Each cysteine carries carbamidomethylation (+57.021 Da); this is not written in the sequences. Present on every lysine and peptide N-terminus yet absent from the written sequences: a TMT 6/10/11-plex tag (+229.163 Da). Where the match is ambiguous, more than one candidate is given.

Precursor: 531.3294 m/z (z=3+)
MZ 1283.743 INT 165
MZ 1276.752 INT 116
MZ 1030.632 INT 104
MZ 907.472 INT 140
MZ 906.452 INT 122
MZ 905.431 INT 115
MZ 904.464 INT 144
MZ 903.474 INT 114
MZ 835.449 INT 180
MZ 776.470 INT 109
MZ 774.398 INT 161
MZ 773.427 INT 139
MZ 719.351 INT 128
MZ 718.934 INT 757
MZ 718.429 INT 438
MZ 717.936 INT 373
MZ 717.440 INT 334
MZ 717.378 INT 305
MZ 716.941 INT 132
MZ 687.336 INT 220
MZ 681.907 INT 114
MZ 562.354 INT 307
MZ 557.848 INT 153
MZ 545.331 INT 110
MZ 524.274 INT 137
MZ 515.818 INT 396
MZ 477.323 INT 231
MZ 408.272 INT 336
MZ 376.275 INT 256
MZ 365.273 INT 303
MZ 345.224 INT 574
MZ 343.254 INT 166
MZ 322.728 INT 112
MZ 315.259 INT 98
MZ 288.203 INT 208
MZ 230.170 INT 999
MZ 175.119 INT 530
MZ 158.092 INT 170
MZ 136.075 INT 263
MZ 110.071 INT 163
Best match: KGITGDWK
P(correct): 95%
Close rivals: none close
Formula: C65[13C]12H125N14[15N]3O18
Theoretical neutral mass: 1590.9702 Da
Precursor error: -2.4 ppm
Explained intensity: 28%
Bond coverage: 4 of 7
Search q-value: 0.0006
Protein match: Sulfotransferase 2A8 (Sult2a8, Q8BGL3)
Position in protein: 245-252
Observed mass: 1590.966 Da
Order not shown by the fragments: K1-G2, T4-D6
Fragment assignments: whole tag at 230.17; b2++ at 322.73; y1 at 376.28; b6++ at 515.82; y2-NH3 at 545.33; y2 at 562.35; y4-NH3 at 717.38; y5 at 835.45; b6 at 1030.63

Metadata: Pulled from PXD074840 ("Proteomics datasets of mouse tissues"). Material from Mus musculus was analysed. Conditions of this sample: strain: C57BL/6N; sex: male and female mixed in TMT set. For digestion, trypsin was used. Note that the data were acquired on Orbitrap Exploris 240 with HCD fragmentation.